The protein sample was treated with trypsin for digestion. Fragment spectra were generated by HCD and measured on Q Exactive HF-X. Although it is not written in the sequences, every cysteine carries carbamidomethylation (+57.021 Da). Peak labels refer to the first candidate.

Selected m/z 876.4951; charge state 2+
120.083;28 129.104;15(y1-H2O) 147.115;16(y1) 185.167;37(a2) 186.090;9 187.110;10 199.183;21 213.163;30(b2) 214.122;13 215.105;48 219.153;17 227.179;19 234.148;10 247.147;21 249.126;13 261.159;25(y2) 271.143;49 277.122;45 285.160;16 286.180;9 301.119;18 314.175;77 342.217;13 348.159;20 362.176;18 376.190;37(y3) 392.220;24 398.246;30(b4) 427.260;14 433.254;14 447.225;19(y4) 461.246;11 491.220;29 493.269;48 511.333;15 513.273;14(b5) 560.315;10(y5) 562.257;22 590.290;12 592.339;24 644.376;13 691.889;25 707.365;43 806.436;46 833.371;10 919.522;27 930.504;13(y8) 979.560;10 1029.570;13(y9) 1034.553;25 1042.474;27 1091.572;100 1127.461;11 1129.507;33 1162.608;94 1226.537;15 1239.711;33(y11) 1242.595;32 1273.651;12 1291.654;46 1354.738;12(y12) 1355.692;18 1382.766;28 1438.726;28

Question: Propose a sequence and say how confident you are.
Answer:
1. LVGQDPIVEQILAN[+0.9840]NK - 90%
2. LVGQDPIVEQILANN[+0.9840]K - 10%
These differ only in where the modification sits.

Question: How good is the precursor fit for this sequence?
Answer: Using the theoretical m/z of 876.4805, one obtains an error of +16.6 ppm.

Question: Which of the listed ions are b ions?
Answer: b2, b4 and b5.

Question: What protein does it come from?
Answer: Methyltransferase (CKN69_02120, A0A2R8A1X5, Carnobacterium divergens), residues 16 to 31.